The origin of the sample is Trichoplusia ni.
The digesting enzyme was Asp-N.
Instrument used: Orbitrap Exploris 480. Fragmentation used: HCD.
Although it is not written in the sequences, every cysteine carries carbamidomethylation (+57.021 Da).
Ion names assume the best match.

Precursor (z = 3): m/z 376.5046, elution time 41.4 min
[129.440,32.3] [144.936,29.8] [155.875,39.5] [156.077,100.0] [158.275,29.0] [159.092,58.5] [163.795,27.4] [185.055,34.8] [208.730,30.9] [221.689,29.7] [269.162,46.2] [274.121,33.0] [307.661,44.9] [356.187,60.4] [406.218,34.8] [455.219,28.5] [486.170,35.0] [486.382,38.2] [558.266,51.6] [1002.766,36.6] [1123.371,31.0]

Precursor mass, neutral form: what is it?
Result 1126.492 Da; calc: (m/z − 1.00728) × 3.

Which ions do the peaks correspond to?
* 156.077 = y(1)
* 159.092 = imm(W)
* 269.162 = y(2)
* 307.661 = y(5)²⁺
* 356.187 = y(6)²⁺
* 406.218 = y(3)

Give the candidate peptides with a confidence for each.
DDWPHAHLH (prob. 99%)

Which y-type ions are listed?
y1, y2, y3, y5 and y6.

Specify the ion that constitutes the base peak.
m/z 156.077 is labelled y(1), which refers to the last residue (H), charge 1+.

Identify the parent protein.
Ankyrin repeat domain-containing protein 17 isoform X1 (LOC113496677, A0A7E5VUF2), residues 2490 to 2498.

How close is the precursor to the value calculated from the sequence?
Since the calculated m/z is 376.5054, the error works out to -2.2 ppm.